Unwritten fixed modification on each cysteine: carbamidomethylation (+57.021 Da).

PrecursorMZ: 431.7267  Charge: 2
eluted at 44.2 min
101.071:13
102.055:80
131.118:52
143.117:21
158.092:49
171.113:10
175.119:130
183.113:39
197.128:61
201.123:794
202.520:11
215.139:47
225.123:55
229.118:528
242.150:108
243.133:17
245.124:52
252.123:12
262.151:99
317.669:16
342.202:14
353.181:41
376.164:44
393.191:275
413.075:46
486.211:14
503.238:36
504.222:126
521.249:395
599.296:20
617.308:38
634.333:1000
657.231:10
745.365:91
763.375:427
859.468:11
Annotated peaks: 101.071 [immonium Q], 102.055 [immonium E], 158.092 [y1-NH3], 175.119 [y1], 201.123 [a2], 215.139 [int EL-CO], 225.123 [int EL-H2O], 229.118 [b2], 242.150 [int LQ], 243.133 [int EL], 245.124 [y2-NH3], 252.123 [y4-H2O++], 262.151 [y2], 317.669 [y5++], 342.202 [b3], 376.164 [y3-NH3], 393.191 [y3], 503.238 [y4-H2O], 504.222 [y4-NH3], 521.249 [y4], 617.308 [y5-NH3], 634.333 [y5], 745.365 [y6-H2O], 763.375 [y6]
Candidate: VELQMSR (very high)
Formula: C35H63N11O12S | Calculated monoisotopic mass: 861.4378 Da | Matched intensity: 93% | Bond coverage: 6 of 6 | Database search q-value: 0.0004 | Organism: Equus caballus | Measured neutral mass: 861.439 Da | Residues the ladder does not order: none

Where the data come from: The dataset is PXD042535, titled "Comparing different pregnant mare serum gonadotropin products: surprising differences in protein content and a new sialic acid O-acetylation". Biological source: Equus caballus. The study compares the protein composition and the site-specific N-glycosylation of four commercial pregnant mare serum gonadotropin (equine chorionic gonadotropin) products by proteomics. Each product is one run, analysed for protein identification and glycopeptides. 50 µg of each product digested by modified FASP (3K MWCO filter, DTT reduction, iodoacetamide alkylation) with trypsin or GluC for 16 h, C18 ZipTip desalting; LC-MS/MS on Q Exactive. Recorded for this sample: material: pregnant mare serum gonadotropin product; product: company D. The peptides result from digestion with trypsin. MS used: Q Exactive.